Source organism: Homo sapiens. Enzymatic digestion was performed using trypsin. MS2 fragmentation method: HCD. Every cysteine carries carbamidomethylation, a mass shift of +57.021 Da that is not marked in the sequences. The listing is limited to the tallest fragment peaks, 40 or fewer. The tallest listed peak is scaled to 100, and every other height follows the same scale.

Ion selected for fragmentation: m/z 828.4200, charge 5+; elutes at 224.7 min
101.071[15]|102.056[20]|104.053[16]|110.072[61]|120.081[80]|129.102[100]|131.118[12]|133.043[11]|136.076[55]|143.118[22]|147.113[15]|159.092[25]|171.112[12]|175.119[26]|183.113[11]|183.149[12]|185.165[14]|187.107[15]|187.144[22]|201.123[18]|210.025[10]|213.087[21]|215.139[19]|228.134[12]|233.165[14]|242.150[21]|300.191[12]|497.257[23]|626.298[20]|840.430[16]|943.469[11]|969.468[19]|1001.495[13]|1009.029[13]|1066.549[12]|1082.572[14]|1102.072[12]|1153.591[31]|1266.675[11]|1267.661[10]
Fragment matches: immonium Q = 101.07; immonium E = 102.06; immonium M = 104.05; immonium H = 110.07; immonium F = 120.08; immonium C(cam) = 133.04; y1 = 175.12; b2 = 242.15; y4 = 497.26; y5 = 626.30; y7 = 840.43; y8 = 969.47; y20++ = 1102.07; y10 = 1153.59; y11 = 1266.68
Shortlist: {"IQGQNKEMLAAACQMFLGKTEAEIAHIALETLEGHQR picked at isotope +1": "85%", "anything else": "15%"}
Calculated monoisotopic mass: 4136.0605 Da
Explained intensity: 44%
Bond coverage: 9 of 36
Taxon: Homo sapiens
Measured neutral mass: 4137.064 Da (M+1 peak)
Residues the ladder does not order: I1-Q2, G3-L17, G18-H26, A28-L29, T31-L32, G34-Q36